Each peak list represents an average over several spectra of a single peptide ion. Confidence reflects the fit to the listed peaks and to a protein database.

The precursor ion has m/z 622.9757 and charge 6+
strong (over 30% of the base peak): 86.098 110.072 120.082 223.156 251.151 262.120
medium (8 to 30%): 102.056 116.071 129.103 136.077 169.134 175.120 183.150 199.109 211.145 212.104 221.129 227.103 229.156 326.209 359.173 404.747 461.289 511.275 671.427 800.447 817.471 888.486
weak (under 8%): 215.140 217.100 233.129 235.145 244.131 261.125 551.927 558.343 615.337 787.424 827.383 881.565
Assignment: FNVPVSDTDIEKLPYITFPEGSEEHTYLHAQR (confidence 60%)
Labelled peaks: 175.120 -> y1 +R; 511.275 -> y4 +HAQ; 787.424 -> y6 +YL; 827.383 -> y14 2+; 551.927 -> y14 3+; 262.120 -> b2 +FN; 183.150 -> int. LP-CO; 199.109 -> int. PE-CO; 211.145 -> int. LP; 215.140 -> int. IT; 223.156 -> int. LH-CO; 227.103 -> int. PE; 233.129 -> int. PY-CO; 251.151 -> int. LH; 261.125 -> int. PY; 86.098 -> imm. L/I; 102.056 -> imm. E; 110.072 -> imm. H; 120.082 -> imm. F; 136.077 -> imm. Y

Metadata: Sample source (organism): Escherichia coli. Fragmentation method: HCD.